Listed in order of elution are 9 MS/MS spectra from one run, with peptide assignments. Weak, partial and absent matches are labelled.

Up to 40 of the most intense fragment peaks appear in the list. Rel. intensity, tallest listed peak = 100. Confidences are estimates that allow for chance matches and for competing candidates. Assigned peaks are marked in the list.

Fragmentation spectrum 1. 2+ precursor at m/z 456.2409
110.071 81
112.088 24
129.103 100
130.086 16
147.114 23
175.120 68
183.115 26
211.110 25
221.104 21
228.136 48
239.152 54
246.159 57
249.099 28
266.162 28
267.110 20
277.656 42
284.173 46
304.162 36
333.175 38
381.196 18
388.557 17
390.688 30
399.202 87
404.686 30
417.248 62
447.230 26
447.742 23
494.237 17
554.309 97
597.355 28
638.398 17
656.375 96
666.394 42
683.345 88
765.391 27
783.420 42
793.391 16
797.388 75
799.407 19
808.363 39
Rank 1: unassigned

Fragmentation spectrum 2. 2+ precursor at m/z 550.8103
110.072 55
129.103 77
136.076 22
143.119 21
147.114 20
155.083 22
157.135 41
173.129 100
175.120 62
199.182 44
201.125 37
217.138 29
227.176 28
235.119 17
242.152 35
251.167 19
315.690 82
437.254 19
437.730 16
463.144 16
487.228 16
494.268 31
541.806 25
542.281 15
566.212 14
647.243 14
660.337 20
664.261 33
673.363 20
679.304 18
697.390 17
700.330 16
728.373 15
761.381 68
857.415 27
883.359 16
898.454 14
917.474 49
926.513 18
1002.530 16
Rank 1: unknown

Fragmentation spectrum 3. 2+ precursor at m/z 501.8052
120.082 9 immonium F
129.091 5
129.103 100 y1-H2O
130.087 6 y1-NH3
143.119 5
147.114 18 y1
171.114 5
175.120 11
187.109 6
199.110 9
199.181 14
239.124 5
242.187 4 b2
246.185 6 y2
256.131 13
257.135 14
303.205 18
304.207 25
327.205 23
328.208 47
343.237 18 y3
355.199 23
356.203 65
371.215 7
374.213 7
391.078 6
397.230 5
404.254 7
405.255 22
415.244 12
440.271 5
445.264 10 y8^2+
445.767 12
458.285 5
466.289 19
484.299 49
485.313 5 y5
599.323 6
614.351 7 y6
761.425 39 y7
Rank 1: IKFEAAPVK, probability 98%
Modified residues: none | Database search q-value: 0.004 | Protein: Uncharacterized protein (C3Y92_01030, A0A4P6HGL5)

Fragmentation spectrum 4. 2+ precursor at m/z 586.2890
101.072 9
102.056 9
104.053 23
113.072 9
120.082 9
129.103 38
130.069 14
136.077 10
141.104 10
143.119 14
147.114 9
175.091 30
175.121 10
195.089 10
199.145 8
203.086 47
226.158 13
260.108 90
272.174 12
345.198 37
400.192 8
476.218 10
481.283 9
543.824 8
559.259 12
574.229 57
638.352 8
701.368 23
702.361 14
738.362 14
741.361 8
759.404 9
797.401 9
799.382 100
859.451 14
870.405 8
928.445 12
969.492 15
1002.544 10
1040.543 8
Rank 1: no reliable match

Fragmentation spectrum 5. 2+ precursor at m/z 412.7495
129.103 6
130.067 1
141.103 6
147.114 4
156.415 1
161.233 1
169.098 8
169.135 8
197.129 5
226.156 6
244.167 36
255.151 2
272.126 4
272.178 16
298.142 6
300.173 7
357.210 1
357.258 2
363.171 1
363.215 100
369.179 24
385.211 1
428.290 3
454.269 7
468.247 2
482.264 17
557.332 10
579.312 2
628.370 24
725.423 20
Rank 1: no reliable match

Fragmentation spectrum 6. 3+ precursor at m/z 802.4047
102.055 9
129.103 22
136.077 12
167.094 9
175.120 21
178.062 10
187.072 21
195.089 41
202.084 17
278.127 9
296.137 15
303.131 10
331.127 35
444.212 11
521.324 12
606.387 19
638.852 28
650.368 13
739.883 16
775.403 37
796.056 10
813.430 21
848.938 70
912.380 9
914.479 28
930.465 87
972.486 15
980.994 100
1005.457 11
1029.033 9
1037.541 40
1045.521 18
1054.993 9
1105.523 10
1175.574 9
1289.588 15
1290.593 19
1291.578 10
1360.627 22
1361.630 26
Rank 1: unidentified
A peptide near this m/z would explain some peaks: GHTVTFDDGIADEMTYEAFKR (3+, m/z 801.70): y1 175.120, b2 195.089, b3 296.137, y6 813.430, y7 914.479, y10 1289.588, y11 1360.627

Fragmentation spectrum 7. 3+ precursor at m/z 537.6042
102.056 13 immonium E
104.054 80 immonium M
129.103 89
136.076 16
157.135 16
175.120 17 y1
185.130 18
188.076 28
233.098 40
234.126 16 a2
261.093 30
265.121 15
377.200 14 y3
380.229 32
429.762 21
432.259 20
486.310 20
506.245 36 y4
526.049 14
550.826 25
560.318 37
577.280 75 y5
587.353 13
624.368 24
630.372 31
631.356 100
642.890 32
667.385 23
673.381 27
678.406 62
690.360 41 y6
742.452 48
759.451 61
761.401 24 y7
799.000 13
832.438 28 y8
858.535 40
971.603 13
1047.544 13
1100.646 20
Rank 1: NFSTSELAALAEMAR, probability 99%
Modified residues: none | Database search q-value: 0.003 | Protein: Peptidase U32 (C3Y92_04625, A0A4P6HID1)
Probably co-isolated: MEEYLKAALEIVKAQASVR (4+, m/z 538.05): b2 261.093, y4 432.259, y5 560.318, y6 631.356, y7 759.451, y9 971.603, y10 1100.646

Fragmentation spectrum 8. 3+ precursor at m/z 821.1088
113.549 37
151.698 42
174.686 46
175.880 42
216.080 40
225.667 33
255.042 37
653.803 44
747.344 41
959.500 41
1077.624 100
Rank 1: no peptide assigned

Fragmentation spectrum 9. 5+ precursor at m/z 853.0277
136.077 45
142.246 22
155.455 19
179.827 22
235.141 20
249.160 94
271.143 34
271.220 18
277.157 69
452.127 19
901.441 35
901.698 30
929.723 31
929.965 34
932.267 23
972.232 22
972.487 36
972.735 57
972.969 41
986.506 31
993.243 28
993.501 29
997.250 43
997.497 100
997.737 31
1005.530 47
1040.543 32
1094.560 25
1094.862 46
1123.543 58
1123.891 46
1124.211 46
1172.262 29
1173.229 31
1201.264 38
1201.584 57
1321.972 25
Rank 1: unknown

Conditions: Experimental condition: material: cells; genotype: wild type; treatment: electron donor: ethanol; dose: 20 mM; medium: sulfate basal medium with cobalt and vitamin B12; time: mid-exponential phase. Proteins were proteolysed with trypsin. Fragmentation was carried out by HCD, with Orbitrap Exploris 480 as the instrument.